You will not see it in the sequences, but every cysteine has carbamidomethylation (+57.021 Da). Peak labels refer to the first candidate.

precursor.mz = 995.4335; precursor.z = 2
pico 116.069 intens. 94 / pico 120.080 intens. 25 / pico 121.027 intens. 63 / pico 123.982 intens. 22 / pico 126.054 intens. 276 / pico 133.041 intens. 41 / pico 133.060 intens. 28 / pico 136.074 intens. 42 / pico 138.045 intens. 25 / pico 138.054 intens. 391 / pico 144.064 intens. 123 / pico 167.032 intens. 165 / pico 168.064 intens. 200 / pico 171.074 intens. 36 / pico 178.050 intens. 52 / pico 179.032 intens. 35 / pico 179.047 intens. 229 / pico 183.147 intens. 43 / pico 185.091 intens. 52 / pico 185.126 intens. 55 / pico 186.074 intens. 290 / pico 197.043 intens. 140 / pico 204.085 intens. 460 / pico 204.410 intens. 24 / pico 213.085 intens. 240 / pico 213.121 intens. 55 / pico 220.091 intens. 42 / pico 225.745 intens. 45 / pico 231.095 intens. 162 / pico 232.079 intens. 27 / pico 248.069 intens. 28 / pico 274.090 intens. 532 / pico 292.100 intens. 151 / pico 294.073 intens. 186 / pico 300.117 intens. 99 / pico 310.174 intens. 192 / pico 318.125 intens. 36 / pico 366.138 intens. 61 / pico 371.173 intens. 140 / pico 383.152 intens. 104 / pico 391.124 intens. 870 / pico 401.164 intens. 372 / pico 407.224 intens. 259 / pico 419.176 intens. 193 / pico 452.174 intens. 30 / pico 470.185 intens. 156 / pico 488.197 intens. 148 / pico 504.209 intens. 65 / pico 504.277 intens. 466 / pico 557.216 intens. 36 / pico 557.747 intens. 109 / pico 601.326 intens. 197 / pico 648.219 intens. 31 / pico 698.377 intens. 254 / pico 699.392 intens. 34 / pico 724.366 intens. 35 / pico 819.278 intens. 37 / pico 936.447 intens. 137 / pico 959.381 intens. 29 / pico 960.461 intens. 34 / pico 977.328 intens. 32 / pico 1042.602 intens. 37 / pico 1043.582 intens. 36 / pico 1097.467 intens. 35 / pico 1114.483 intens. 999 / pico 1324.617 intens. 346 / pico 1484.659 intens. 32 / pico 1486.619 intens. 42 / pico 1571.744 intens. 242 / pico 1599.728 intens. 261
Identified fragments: imm(C(cam)) at 133.041; y1 at 179.047; b2-H2O at 213.085; b2 at 231.095; internal-SC at 248.069; y2 at 294.073; b3-H2O at 300.117; b3 at 318.125; internal-CPI at 371.173; y3 at 391.124; b4-H2O at 401.164; b4 at 419.176; b5-H2O at 488.197; y4 at 504.209; y10^2+ at 557.747; b6-H2O at 648.219; y10-NH3 at 1097.467; y10 at 1114.483; y12 at 1324.617; y13 at 1484.659; a15 at 1571.744; b15 at 1599.728
Best hit: (ac)-STSTSCPIPGGRDQLPDC [0.99]
Modifications: acetylation on the N-terminus | Theoretical neutral mass: 1988.8568 Da | Precursor error: -2.2 ppm | Organism: Homo sapiens | Order not fixed by the main ion series: S1-T2, P7-I8, P9-Q14

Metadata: Sample organism: Homo sapiens. Experimental condition: material: urine; clinical group: healthy; extract: endogenous peptide fraction (ultrafiltrate); fraction: fraction 3-5; method: LC-MS/MS, Q Exactive. The experiment used HCD for fragmentation.